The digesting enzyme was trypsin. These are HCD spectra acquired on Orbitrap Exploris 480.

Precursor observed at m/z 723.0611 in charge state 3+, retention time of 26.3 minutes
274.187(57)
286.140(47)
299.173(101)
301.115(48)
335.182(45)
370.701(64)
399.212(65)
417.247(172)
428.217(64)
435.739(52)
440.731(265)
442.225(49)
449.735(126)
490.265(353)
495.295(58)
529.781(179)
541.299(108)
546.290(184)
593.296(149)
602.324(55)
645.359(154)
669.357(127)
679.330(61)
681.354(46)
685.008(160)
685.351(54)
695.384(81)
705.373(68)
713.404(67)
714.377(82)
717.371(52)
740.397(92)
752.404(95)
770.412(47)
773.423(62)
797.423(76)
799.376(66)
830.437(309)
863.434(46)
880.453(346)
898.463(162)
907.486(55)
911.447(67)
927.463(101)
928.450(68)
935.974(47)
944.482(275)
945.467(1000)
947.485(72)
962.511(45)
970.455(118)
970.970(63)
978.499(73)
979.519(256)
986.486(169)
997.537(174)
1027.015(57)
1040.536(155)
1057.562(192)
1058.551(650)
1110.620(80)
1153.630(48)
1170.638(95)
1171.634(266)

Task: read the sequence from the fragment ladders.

Since the precursor at m/z 723.0611 has charge 3+, its neutral mass is 2166.161 Da.

Take water plus a proton (19.018) as the start and read the y series from the C-terminus:
y? 417.247: +398.229 = an unread stretch
y? 546.290: +129.043 = E
y? 645.359: +99.069 = V
y? 773.423: +128.064 = Q
y? 830.437: +57.014 = G
y? 944.482: +114.045 = N
y? 1057.562: +113.080 = L/I
y? 1170.638: +113.076 = L/I
Between the last y ion and the whole peptide (MH+): 996.53 = an unread stretch

b ladder (N-terminus first), start = proton (1.007):
b? 299.173: +298.166 = an unread stretch
b? 428.217: +129.044 = E
b? 541.299: +113.082 = L/I
b? 669.357: +128.058 = Q
b? 740.397: +71.040 = A
b? 797.423: +57.026 = G
b? 898.463: +101.040 = T
b? 997.537: +99.074 = V
b? 1110.620: +113.083 = L/I

From these steps alone: [298.166]ELQAGTVLLNGQVE[398.229]. Leu and Ile weigh the same, so both are written L.

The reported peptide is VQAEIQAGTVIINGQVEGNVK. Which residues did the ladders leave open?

298.166: VQA, 298.164 by calculation
398.229: GNVK, 398.228 by calculation
Total: 2166.164 Da calculated, 2166.161 Da from the precursor.

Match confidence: very strong
Marked peaks:
286.140  internal VEG
299.173  b3
301.115  internal EGN
417.247  y4
428.217  b4
541.299  b5
546.290  y5
645.359  y6
669.357  b6
740.397  b7
773.423  y7
797.423  b8
830.437  y8
880.453  b9-H2O
898.463  b9
927.463  y9-NH3
944.482  y9
979.519  b10-H2O
997.537  b10
1040.536  y10-NH3
1057.562  y10
1110.620  b11
1153.630  y11-NH3
1170.638  y11